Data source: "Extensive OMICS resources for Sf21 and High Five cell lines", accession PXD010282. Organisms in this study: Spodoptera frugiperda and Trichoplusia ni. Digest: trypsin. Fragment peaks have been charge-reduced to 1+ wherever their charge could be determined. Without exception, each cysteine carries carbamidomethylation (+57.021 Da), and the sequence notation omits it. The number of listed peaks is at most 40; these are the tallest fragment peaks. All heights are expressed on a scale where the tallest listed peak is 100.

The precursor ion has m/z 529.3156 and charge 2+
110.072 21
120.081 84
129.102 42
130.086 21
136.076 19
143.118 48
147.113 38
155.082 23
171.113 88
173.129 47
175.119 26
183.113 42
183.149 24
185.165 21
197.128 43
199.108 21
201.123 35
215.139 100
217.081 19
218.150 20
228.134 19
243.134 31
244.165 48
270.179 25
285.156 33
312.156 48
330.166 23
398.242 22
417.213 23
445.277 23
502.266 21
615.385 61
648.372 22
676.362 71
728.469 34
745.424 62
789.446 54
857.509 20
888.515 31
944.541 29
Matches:
* LSEIGLNLAK, probability 0.99
Modified residues: none
Monoisotopic mass: 1056.6179 Da
Precursor error: -1.2 ppm
Share of listed intensity explained: 36%
Backbone bonds with an ion: 7 of 9
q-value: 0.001
Measured neutral mass: 1056.617 Da
Stretches of unproven order: G5-L6, N7-L8
Assignments:
147.113 y1 +K
218.150 y2 +A
445.277 y4 +NL
615.385 y6 +GL
728.469 y7 +I
857.509 y8 +E
944.541 y9 +S
201.123 b2 +LS
330.166 b3 +E
129.102 y1-H2O
130.086 y1-NH3
183.113 b2-H2O
312.156 b3-H2O
173.129 a2
285.156 internal GLN
398.242 internal IGLN